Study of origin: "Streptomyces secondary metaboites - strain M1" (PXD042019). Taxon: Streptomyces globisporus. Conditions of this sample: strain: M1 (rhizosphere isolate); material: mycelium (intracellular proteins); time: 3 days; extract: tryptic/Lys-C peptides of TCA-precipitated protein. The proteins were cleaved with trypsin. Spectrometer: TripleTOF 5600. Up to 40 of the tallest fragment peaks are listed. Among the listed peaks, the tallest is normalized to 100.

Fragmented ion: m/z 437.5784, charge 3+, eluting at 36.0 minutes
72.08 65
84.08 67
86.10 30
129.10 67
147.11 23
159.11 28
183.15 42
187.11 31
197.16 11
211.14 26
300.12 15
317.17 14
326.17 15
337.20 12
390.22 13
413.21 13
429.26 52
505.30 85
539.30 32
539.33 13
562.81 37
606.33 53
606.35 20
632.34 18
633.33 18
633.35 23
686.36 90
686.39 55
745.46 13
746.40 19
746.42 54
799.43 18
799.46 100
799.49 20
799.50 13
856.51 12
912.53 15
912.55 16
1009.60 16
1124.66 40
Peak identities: y(7) 799.46 | y(6) 686.36 | y(9)++ 505.30 | immonium V 72.08 | y(11)++ 606.33 | int PI-CO 183.15 | y(10)++ 562.81 | y(5) 539.30 | b(2) 187.11 | immonium L/I 86.10 | a(2) 159.11 | int PI 211.14 | y(9) 1009.60 | y(8) 912.55 | int SDP 300.12
Best match: VSDPIIFGHAVR (very strong, 99%)
Formula: C60H95N17O16
Theoretical neutral mass: 1309.7143 Da
Precursor mass error: -0.7 ppm
Backbone bonds with an ion: 7 of 11
Observed mass: 1309.713 Da
Stretches of unproven order: G8-R12